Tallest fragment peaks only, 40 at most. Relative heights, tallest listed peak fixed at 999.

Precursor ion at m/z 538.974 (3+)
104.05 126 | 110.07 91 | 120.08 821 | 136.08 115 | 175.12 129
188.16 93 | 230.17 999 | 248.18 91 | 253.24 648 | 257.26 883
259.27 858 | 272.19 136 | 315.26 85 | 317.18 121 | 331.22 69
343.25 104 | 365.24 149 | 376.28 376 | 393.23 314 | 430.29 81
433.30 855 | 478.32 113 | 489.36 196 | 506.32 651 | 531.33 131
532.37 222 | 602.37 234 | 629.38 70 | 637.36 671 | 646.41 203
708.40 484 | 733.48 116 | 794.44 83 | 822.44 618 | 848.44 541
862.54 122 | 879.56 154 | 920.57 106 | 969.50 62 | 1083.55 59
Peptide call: [+229.1629]-YIMANFNVGK[+229.1629] 0.99
Matched intensity: 58%
Bonds covered: 9 of 9
Precursor neutral mass: 1613.900 Da
Order not fixed by the main ion series: none
Interpreted peaks: 104.05 (Imm-M), 120.08 (Imm-F), 136.08 (Imm-Y), 230.17 (tag ion), 365.24 (a_1), 376.28 (y_1), 393.23 (b_1), 433.30 (y_2), 478.32 (a_2), 506.32 (b_2), 532.37 (y_3), 629.38 (y_4-NH3), 637.36 (b_3), 646.41 (y_4), 708.40 (b_4), 794.44 (a_5), 822.44 (b_5), 969.50 (b_6), 1083.55 (b_7)

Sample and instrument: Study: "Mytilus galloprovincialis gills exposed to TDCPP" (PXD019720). The sample comes from Mytilus galloprovincialis. Digested with trypsin. For these measurements the instrument was LTQ Orbitrap Elite.